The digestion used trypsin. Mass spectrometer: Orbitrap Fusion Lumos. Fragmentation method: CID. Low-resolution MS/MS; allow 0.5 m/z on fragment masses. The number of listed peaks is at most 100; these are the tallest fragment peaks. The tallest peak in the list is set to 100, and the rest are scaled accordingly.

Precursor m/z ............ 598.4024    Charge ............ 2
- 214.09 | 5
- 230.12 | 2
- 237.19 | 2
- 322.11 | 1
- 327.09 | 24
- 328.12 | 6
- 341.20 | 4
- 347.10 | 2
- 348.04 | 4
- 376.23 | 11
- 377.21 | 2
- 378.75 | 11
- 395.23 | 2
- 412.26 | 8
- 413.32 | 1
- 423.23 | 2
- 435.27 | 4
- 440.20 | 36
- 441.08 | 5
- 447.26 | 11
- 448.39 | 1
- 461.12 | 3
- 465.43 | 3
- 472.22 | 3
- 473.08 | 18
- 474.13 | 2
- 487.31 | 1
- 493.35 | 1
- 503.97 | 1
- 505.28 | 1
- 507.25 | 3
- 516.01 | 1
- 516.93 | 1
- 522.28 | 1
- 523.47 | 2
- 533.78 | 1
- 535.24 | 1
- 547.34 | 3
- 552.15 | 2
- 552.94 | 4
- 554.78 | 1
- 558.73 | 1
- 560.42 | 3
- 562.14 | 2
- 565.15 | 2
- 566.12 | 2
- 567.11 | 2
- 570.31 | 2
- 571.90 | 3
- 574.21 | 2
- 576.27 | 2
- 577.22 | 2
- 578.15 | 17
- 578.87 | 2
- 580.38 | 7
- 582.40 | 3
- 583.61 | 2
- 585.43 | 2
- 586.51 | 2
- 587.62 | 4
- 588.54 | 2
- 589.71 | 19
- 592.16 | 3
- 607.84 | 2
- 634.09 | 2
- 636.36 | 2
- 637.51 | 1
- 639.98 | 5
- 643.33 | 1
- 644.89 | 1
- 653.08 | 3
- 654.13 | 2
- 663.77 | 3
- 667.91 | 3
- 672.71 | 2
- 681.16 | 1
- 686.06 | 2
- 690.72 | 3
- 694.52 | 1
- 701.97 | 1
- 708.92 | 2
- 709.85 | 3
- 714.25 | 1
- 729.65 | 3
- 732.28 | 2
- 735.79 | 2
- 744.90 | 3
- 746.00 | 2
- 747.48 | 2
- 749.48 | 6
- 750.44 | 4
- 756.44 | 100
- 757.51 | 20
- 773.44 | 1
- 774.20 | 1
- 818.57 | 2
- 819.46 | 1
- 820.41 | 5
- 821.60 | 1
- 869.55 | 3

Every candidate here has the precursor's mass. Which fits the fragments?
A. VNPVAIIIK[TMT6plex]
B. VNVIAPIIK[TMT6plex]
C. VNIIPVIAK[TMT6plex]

C, i.e. VNIIPVIAK[TMT6plex].

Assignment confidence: 98%
Peak assignments:
y_5: 756.44
b_4: 440.20
b_3: 327.09
y_5 M+1: 757.51
y_1: 376.23
y_5^2: 378.75
y_2: 447.26
a_4: 412.26
b_7: 749.48
b_8: 820.41
b_4 M+1: 441.08
b_2: 214.09
y_6^2: 435.27
y_6: 869.55
y_3: 560.42
b_4-NH3: 423.23
b_6: 636.36
y_1 M+1: 377.21
b_8 M+1: 821.60
y_2 M+1: 448.39